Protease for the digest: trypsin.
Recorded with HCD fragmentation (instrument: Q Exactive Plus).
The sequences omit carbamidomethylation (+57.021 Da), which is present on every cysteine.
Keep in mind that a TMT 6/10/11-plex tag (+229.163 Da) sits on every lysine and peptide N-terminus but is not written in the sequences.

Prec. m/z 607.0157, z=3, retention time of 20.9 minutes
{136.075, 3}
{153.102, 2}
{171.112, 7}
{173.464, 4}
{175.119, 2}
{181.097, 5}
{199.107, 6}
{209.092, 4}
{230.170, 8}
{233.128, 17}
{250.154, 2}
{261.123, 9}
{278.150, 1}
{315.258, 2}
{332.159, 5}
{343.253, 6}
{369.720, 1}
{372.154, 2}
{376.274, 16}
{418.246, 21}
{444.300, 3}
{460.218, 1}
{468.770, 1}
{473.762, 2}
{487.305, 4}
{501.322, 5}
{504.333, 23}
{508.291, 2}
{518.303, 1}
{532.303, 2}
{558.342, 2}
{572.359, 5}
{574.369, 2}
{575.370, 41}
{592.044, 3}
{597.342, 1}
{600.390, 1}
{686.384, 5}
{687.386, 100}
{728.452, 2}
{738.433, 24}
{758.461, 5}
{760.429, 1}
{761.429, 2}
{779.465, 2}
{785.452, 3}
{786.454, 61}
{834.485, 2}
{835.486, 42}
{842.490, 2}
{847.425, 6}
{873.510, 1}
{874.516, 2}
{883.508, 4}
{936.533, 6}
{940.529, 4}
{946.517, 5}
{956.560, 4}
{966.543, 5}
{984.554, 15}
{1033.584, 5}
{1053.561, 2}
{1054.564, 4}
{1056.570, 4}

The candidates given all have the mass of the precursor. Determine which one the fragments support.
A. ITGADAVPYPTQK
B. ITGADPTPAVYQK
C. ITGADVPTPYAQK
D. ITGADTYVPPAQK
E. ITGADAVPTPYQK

C fits best. Totals of matched b and y ions: 7 for A, 9 for B, 18 for C, 8 for D and 7 for E.

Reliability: 0.99
Assigned peaks: immonium Y 136.075 | int PT-CO 171.112 | int PT-H2O 181.097 | int PT 199.107 | whole tag 230.170 | int PY-CO 233.128 | int PY 261.123 | a1 315.258 | int PYA 332.159 | b1 343.253 | y4^2 369.720 | y1 376.274 | y5^2 418.246 | b2 444.300 | int PYAQ 460.218 | y6^2 468.770 | y2-NH3 487.305 | b3 501.322 | y2 504.333 | y7-H2O^2 508.291 | y3-NH3 558.342 | b4 572.359 | y3 575.370 | b5 687.386 | y4 738.433 | a6 758.461 | b6 786.454 | y5 835.486 | b7 883.508 | y6 936.533 | a8 956.560 | b8-H2O 966.543 | b8 984.554 | y7 1033.584